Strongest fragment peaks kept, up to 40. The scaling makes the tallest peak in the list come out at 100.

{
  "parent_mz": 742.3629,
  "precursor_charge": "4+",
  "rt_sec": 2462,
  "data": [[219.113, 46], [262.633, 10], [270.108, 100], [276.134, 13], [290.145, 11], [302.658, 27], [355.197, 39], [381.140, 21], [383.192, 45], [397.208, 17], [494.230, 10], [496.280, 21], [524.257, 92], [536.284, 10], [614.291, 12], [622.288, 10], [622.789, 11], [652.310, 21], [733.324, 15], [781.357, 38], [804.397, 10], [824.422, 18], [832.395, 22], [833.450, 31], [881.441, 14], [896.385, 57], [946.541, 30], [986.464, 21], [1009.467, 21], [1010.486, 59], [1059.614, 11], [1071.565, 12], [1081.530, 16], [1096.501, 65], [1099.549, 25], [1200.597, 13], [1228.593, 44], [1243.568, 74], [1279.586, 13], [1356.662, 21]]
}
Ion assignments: y2 +DR = 290.15 | y4 +PH = 524.26 | y4++ = 262.63 | y5 +Q = 652.31 | y6 +E = 781.36 | y7 +D = 896.39 | y8 +L = 1009.47 | y9 +S = 1096.50 | y10 +F = 1243.57 | y10++ = 622.29 | y11 +I = 1356.66 | b2 +FA = 219.11 | b3 +G = 276.13 | b7 = 733.32 | b8 +V = 832.40 | b10 +PG = 986.46 | b11 +I = 1099.55 | b12 +E = 1228.59 | y18-H2O++ = 1010.49 | a8 = 804.40 | a12 = 1200.60 | int. PGD = 270.11 | int. PGDI = 383.19 | int. PGIE = 397.21 | int. PGDII = 496.28 | y10++ isotope = 622.79
Assignment: FAGEGDRVPGIEPGDIIFSLDEQPHDR (0.99)
Modifications: none; Calculated mass: 2965.4206 Da; Precursor mass error: +0.6 ppm; Cleavages seen: 16 of 26; Precursor neutral mass: 2965.422 Da

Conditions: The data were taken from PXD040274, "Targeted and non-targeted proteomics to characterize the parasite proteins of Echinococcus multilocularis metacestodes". The origin of the sample is Echinococcus multilocularis. Sample conditions: material: metacestode vesicle tissue; method: nanoLC C18, Q Exactive, data-dependent label-free. Proteolysis was carried out with trypsin. Fragmentation type: HCD.